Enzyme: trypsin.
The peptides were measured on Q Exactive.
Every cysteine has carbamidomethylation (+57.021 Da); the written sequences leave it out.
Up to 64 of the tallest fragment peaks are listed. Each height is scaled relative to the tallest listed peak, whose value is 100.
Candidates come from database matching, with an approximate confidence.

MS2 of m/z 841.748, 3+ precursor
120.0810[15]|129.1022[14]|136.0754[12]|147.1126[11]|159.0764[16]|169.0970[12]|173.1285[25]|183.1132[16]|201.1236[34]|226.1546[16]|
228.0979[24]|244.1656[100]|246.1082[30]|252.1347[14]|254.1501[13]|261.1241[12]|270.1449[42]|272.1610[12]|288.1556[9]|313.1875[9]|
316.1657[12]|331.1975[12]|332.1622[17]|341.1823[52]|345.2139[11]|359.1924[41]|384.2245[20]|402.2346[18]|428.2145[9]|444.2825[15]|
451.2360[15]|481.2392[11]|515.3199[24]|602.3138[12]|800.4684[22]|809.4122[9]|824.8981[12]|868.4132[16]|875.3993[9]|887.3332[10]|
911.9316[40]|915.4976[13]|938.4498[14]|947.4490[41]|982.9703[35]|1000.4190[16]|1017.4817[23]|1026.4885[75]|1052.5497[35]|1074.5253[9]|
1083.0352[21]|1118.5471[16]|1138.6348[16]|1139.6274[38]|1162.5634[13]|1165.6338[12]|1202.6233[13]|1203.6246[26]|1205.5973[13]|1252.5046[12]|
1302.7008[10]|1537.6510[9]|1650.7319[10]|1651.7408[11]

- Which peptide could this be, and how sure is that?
  1. LSSALSAASSACDHIHDWVLGTPK | near certain

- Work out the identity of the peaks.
  129.1022 y1-H2O | 147.1126 y1 | 159.0764 internal SA | 173.1285 a2 | 183.1132 b2-H2O | 201.1236 b2 | 226.1546 y2-H2O | 228.0979 internal SSA-H2O | 244.1656 y2 | 246.1082 internal SSA | 254.1501 internal SAL-H2O | 270.1449 b3-H2O | 272.1610 internal SAL | 288.1556 b3 | 331.1975 a4 | 341.1823 b4-H2O | 345.2139 y3 | 359.1924 b4 | 384.2245 y4-H2O | 402.2346 y4 | 515.3199 y5 | 800.4684 y7 | 824.8981 y14^2+ | 868.4132 y15^2+ | 911.9316 y16^2+ | 915.4976 y8 | 938.4498 y17-H2O^2+ | 947.4490 y17^2+ | 982.9703 y18^2+ | 1017.4817 y19-H2O^2+ | 1026.4885 y19^2+ | 1052.5497 y9 | 1083.0352 y20^2+ | 1118.5471 y21^2+ | 1165.6338 y10 | 1302.7008 y11